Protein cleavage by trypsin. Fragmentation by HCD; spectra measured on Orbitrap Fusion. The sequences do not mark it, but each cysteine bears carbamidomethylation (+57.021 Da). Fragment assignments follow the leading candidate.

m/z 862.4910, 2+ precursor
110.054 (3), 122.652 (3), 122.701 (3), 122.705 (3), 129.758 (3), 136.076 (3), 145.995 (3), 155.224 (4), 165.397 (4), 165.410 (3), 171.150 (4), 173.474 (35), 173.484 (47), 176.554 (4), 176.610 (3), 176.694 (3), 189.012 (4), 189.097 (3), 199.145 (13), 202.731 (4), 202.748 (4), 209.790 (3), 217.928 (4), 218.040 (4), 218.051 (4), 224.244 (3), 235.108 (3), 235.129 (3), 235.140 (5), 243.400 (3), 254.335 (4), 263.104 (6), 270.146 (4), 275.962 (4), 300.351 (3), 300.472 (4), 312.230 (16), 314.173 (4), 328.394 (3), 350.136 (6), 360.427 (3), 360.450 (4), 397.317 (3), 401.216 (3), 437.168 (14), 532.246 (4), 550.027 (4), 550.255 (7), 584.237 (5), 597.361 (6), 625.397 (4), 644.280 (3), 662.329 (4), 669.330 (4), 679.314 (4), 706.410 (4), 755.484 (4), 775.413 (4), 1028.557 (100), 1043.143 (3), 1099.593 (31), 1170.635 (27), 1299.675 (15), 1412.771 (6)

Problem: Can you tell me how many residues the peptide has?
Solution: It has 17 residues.

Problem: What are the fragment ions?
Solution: 171.150: a2 | 199.145: b2 | 312.230: b3 | 314.173: internal LEA | 401.216: y3 | 625.397: b6 | 662.329: y6 | 775.413: y7 | 1028.557: y10 | 1099.593: y11 | 1170.635: y12 | 1299.675: y13 | 1412.771: y14

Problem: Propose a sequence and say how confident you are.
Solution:
#1 VVLLEAAPGVLGGFPER (0.99)

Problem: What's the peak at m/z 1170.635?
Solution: The identity of the m/z 1170.635 peak is y12: the last 12 residues (AAPGVLGGFPER), charge 1+.

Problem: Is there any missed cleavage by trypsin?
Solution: It has none.

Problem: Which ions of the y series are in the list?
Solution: y3, y6, y7, y10, y11, y12, y13 and y14.